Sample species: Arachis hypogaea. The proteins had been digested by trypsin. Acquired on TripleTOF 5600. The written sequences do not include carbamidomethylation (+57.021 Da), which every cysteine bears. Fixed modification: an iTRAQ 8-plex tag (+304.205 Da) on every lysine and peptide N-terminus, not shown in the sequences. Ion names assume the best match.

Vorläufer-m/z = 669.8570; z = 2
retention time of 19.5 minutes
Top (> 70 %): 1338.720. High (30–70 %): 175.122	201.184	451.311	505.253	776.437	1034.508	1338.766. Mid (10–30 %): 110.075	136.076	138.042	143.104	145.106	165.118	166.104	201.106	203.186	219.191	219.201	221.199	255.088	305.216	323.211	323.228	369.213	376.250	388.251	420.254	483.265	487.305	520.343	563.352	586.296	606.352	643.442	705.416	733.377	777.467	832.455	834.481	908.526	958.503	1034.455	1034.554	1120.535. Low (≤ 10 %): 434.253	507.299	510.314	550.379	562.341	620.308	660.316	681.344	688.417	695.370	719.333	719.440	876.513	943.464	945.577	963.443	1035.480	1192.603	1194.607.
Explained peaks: y1 at 175.122; y4 at 505.253; y6 at 733.377; y7 at 832.455; b1 at 376.250; b2 at 507.299; b3 at 606.352; b4 at 719.440; b5 at 834.481; p at 1338.720; tag ion at 305.216
Assignment: AMVLDMQAR (good)
Molecular formula: C49[13C]7H99N16[15N]O16S2
Calculated monoisotopic mass: 1337.7102 Da
Precursor error: -8.0 ppm
Neutral mass: 1337.699 Da
Stretches of unproven order: M6-A8